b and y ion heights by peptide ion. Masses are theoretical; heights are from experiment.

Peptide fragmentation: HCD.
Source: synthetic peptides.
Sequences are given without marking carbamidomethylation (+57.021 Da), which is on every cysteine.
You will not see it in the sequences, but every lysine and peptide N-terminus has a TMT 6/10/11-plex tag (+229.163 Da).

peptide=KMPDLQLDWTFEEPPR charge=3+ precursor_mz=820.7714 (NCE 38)
{465.778, 1000} "b4++"
{369.224, 550} "y3"
{586.349, 360} "b6++"
{700.405, 360} "b8++"
{359.738, 130} "b2++"
{522.320, 130} "b5++"
{175.119, 120} "y1"
{1061.505, 120} "y8"
{498.267, 100} "y4"
{294.218, 90} "b1++"
{774.378, 90} "y6"
{587.428, 80} "b1"
{875.426, 80} "y7"
{642.891, 70} "b7++"
{930.548, 70} "b4"
{1176.532, 60} "y9"
{627.310, 50} "y5"
{718.469, 50} "b2"
{272.172, 30} "y2"
{793.444, 30} "b9++"
{1289.616, 30} "y10"
{843.968, 20} "b10++"
{1171.691, 20} "b6"
{1399.802, 10} "b8"
{1530.759, 10} "y12"

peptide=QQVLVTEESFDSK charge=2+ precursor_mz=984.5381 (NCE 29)
{463.308, 1000} "y2"
{797.508, 610} "b5"
{1171.568, 600} "y8"
{1505.769, 580} "b11"
{585.356, 470} "b3"
{698.440, 450} "b4"
{1270.636, 340} "y9"
{1383.720, 330} "y10"
{486.287, 310} "b2"
{358.229, 290} "b1"
{1610.848, 240} "y12"
{812.435, 230} "y5"
{1070.520, 210} "y7"
{1156.641, 200} "b8"
{941.478, 170} "y6"
{1482.789, 170} "y11"
{376.276, 160} "y1"
{1027.599, 120} "b7"
{578.335, 110} "y3"
{898.556, 100} "b6"
{725.403, 50} "y4"
{1243.673, 40} "b9"
{1592.801, 30} "b12"

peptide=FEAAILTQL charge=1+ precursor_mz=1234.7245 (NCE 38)
{648.355, 1000} "b4"
{577.318, 570} "b3"
{506.281, 430} "b2"
{761.440, 380} "b5"
{377.239, 160} "b1"
{874.524, 110} "b6"
{975.571, 20} "b7"

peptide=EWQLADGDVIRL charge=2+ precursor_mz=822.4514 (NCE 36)
{672.404, 1000} "y6"
{359.213, 720} "b1"
{500.355, 710} "y4"
{1144.547, 500} "b8"
{972.499, 480} "b6"
{673.351, 470} "b3"
{786.435, 270} "b4"
{1285.690, 260} "y11"
{545.292, 250} "b2"
{858.468, 220} "y8"
{756.904, 210} "b11++"
{1243.616, 180} "b9"
{857.472, 170} "b5"
{971.552, 160} "y9"
{787.431, 130} "y7"
{288.203, 120} "y2"
{401.287, 100} "y3"
{1099.611, 90} "y10"
{1356.700, 50} "b10"
{132.102, 20} "y1"

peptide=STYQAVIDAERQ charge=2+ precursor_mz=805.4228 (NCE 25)
{503.257, 1000} "y4"
{732.388, 560} "b11++"
{1107.588, 550} "b8"
{303.178, 230} "y2"
{879.477, 230} "b6"
{317.202, 150} "b1"
{709.372, 140} "b4"
{780.409, 140} "b5"
{992.561, 140} "b7"
{418.250, 120} "b2"
{581.313, 120} "b3"
{901.474, 110} "y8"
{731.368, 100} "y6"
{1307.668, 100} "b10"
{830.437, 90} "y7"
{618.284, 80} "y5"
{1029.532, 80} "y9"
{1192.596, 70} "y10"
{1293.643, 70} "y11"
{147.076, 30} "y1"
{1178.625, 30} "b9"
{432.220, 20} "y3"